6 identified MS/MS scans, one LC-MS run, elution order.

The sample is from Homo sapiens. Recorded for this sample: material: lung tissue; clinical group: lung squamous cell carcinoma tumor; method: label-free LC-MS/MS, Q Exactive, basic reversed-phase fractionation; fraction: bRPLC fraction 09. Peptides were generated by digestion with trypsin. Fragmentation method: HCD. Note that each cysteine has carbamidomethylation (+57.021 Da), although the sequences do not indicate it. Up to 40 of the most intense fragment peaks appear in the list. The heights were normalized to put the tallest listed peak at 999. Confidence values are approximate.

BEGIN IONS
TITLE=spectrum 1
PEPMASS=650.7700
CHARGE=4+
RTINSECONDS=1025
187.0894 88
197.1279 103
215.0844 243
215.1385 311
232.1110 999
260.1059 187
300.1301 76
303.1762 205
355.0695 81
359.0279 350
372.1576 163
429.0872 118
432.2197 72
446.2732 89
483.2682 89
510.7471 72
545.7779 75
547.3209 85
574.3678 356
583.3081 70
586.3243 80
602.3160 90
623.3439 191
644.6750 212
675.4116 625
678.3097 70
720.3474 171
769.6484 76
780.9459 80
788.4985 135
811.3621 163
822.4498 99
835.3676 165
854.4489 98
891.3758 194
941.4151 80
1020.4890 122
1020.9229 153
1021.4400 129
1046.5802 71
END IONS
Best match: CVN[+0.9840]GQCVCHEGFMGKDCKEQR, 85%; CVNGQ[+0.9840]CVCHEGFMGKDCKEQR, 15%
Localization is not certain.
Assignments (best match): a2 at 232.11 | y2 at 303.18 | y14++ at 891.38 | b2 at 260.11 | y5 at 720.35 | y6 at 835.37 | y13++ at 811.36 | y16++ at 1020.92 | y8 at 1020.49 | y3 at 432.22 | y8++ at 510.75 | y11++ at 678.31

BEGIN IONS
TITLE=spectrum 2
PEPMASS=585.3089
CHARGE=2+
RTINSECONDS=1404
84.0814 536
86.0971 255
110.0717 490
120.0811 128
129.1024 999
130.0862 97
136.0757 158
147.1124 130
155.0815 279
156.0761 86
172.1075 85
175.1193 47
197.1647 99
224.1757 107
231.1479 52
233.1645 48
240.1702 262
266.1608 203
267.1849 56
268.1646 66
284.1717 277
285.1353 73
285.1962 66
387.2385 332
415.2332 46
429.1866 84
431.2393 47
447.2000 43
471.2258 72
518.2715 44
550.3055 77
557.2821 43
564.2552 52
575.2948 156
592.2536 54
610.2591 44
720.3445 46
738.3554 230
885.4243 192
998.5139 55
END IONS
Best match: [+43.0058]-KIFYGSFHK, 99%
Assignments: y1-H2O at 129.10 | K-NH3 immonium at 84.08 | H immonium at 110.07 | y2 at 284.17 | L/I immonium at 86.10 | y6 at 738.36 | y2-H2O at 266.16 | y7 at 885.42 | Y immonium at 136.08 | y5 at 575.29 | y1 at 147.11 | F immonium at 120.08 | y1-NH3 at 130.09 | b1 at 172.11 | GSFH internal at 429.19 | FH internal at 285.14 | b2-NH3 at 268.16 | y8 at 998.51 | y3 at 431.24 | y6-H2O at 720.34 | b3-NH3 at 415.23 | y4 at 518.27 | y5-H2O at 557.28

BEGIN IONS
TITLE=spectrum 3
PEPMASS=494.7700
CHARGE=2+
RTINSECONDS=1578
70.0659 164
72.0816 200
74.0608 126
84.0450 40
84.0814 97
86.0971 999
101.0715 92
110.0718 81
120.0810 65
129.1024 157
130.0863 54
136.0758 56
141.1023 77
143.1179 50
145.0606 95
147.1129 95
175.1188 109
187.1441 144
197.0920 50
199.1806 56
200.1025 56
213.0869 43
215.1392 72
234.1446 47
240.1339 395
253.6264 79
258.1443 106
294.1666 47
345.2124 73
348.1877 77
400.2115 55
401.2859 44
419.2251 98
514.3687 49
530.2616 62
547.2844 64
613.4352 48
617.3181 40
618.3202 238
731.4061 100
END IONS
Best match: [+43.0058]-TLLAQANSK, 90%
Assignments: L/I immonium at 86.10 | b2-H2O at 240.13 | y6 at 618.32 | y1-H2O at 129.10 | T immonium at 74.06 | b2 at 258.14 | y7 at 731.41 | y4 at 419.23 | K-NH3 immonium at 84.08 | y1 at 147.11 | b1 at 145.06 | Q immonium at 101.07 | y3 at 348.19 | y5 at 547.28 | y5-NH3 at 530.26 | AQ internal at 200.10 | y1-NH3 at 130.09 | y2 at 234.14 | Q-NH3 immonium at 84.05

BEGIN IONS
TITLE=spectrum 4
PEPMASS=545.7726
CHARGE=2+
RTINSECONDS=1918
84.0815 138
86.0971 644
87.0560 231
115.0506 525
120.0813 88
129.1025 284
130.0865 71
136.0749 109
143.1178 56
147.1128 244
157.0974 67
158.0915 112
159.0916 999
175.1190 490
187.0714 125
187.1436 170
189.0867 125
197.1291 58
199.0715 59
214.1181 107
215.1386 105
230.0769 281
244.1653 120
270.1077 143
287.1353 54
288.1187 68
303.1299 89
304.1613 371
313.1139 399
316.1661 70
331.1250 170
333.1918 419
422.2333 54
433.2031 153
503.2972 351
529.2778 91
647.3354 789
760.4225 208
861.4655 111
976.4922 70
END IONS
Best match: [+43.0058]-ADTLTLEER, 99%
Assignments: y5 at 647.34 | L/I immonium at 86.10 | b1 at 115.05 | y1 at 175.12 | b3-H2O at 313.11 | y2 at 304.16 | b2 at 230.08 | a1 at 87.06 | y6 at 760.42 | TL-CO internal at 187.14 | b3 at 331.13 | y3 at 433.20 | y1-NH3 at 158.09 | y7 at 861.47 | TL internal at 215.14 | a3 at 303.13 | y8 at 976.49 | TL-H2O internal at 197.13 | y7-H2O++ at 422.23 | y2-NH3 at 287.14

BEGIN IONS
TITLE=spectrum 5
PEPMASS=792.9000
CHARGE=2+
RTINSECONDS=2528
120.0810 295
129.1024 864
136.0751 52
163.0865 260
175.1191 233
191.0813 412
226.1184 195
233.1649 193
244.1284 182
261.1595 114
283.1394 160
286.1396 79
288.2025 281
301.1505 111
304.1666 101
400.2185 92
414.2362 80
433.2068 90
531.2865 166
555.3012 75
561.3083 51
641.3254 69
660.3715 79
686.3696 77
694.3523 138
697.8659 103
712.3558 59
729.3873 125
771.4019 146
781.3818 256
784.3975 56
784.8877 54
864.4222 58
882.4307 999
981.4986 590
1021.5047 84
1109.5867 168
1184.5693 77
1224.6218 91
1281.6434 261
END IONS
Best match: [+43.0058]-FLGDKVTSYGGELR, 90%
Assignments: y8 at 882.43 | y9 at 981.50 | b1 at 191.08 | F immonium at 120.08 | y2 at 288.20 | y12 at 1281.64 | a1 at 163.09 | y7 at 781.38 | y1 at 175.12 | DK internal at 244.13 | y10 at 1109.59 | y5 at 531.29 | y6 at 694.35 | GDK internal at 301.15 | y13++ at 697.87 | b2 at 304.17 | y3-NH3 at 400.22 | y11 at 1224.62 | y8-NH3++ at 433.21 | LGDK internal at 414.24 | LGD internal at 286.14 | y10++ at 555.30 | y12++ at 641.33 | y8-H2O at 864.42 | precursor-NH3++ at 784.40 | Y immonium at 136.08

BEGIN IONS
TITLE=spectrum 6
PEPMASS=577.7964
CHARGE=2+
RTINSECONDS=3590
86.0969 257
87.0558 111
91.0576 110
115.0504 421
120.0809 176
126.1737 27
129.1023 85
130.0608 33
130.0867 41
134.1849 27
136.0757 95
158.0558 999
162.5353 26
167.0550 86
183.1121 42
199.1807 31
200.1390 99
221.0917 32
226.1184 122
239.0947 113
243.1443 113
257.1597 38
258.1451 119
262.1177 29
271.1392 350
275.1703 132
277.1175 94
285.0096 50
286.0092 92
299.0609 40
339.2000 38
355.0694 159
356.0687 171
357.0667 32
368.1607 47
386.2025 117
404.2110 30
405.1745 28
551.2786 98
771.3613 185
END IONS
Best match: [+43.0058]-NIIGYFEQK, 99%
Assignments: b1 at 158.06 | b2 at 271.14 | L/I immonium at 86.10 | y6 at 771.36 | F immonium at 120.08 | y2 at 275.17 | y2-NH3 at 258.15 | y3-H2O at 386.20 | a2 at 243.14 | N immonium at 87.06 | y4 at 551.28 | Y immonium at 136.08 | FE internal at 277.12 | y1-H2O at 129.10 | GYF internal at 368.16 | y1-NH3 at 130.09 | y2-H2O at 257.16 | a1 at 130.06 | GY internal at 221.09 | y3 at 404.21 | FEQ internal at 405.17